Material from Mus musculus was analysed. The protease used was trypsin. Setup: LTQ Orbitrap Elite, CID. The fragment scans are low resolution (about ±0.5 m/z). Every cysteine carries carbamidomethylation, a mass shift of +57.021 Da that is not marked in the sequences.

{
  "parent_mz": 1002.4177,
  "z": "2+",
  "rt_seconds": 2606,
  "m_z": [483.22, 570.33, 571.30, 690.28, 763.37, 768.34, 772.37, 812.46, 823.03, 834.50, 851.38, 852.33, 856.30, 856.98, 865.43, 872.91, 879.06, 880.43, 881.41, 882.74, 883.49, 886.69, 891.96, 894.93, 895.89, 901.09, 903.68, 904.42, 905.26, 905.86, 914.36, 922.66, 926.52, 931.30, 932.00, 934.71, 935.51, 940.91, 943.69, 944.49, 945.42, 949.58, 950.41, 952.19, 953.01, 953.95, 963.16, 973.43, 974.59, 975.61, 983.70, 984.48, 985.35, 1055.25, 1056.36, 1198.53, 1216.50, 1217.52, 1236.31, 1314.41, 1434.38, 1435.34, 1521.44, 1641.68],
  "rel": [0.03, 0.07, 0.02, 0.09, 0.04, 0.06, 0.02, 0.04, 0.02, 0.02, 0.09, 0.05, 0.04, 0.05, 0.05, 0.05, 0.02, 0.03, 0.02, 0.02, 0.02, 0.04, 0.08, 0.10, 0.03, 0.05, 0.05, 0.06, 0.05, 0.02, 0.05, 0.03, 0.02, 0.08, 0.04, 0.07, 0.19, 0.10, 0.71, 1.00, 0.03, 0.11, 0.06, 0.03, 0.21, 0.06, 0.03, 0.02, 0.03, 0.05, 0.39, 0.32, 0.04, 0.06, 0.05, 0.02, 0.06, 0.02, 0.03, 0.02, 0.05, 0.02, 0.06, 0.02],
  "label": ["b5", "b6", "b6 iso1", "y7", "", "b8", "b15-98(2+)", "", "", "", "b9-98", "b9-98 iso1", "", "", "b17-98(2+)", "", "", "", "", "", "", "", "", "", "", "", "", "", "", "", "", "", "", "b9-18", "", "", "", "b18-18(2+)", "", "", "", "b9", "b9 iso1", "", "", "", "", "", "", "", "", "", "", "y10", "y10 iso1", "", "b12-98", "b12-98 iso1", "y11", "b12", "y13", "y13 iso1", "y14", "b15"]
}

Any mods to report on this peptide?
Modified: yes (phosphorylation on T9 and phosphorylation on S12).

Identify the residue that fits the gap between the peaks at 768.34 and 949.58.
Gap 181.24: threonine (T) with phosphorylation, residue mass 181.01.

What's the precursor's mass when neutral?
Multiplying (m/z − 1.00728) by 2 gives a neutral mass of 2002.821 Da.

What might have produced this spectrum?
1. KPASVSPTT(ph)PTS(ph)PTEGEAS | 0.85
2. KPASVSPTT(ph)PT(ph)SPTEGEAS | 0.05
Too few site-determining ions to place the modification firmly.

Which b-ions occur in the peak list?
b5, b6, b8, b9, b12 and b15.

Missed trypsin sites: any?
Zero missed sites.

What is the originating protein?
Cytoplasmic dynein 1 light intermediate chain 1 (Dync1li1, Q8R1Q8), residues 505 to 523.

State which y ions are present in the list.
y7, y10, y11, y13 and y14.